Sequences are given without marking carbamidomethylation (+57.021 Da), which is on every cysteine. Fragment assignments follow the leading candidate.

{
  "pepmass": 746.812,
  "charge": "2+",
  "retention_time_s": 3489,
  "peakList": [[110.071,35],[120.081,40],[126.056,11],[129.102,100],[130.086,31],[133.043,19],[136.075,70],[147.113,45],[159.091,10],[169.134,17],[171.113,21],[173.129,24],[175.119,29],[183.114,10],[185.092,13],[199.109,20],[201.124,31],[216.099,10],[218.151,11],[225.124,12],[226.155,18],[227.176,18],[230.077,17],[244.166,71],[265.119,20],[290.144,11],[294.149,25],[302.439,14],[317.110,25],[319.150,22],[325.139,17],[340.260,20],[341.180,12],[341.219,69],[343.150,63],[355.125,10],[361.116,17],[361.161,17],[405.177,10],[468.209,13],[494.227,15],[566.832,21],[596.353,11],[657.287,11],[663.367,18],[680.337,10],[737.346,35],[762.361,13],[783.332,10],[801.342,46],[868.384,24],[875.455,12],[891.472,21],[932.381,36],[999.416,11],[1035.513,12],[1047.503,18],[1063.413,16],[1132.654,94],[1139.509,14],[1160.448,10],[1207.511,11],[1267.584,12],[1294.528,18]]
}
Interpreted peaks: y1 (147.11) | y2 (294.15) | y4 (494.23) | y5 (657.29) | y7 (801.34) | y8 (932.38) | y9 (1063.41) | b2 (201.12) | y1-H2O (129.10) | y1-NH3 (130.09) | y3-H2O (405.18) | y7-CH4SO (737.35) | y7-H2O (783.33) | y8-CH4SO (868.38) | y10-H2O (1160.45) | b2-H2O (183.11) | a2 (173.13) | SND internal (317.11) | NDM internal (361.12) | imm(Y) (136.08)
Possible peptides:
  LSNDMMGSYAEM(+15.99)K	firm, 99%
Calculated mass: 1491.6044 Da; Bond coverage: 8 of 12; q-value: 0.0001; Observed mass: 1491.609 Da

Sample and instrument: Sample source (organism): Homo sapiens. Experimental condition: material: wound fluid; clinical group: fingertip amputation wound; treatment: silicone finger cap. Peptides were generated by digestion with trypsin. The spectra were recorded on Q Exactive HF.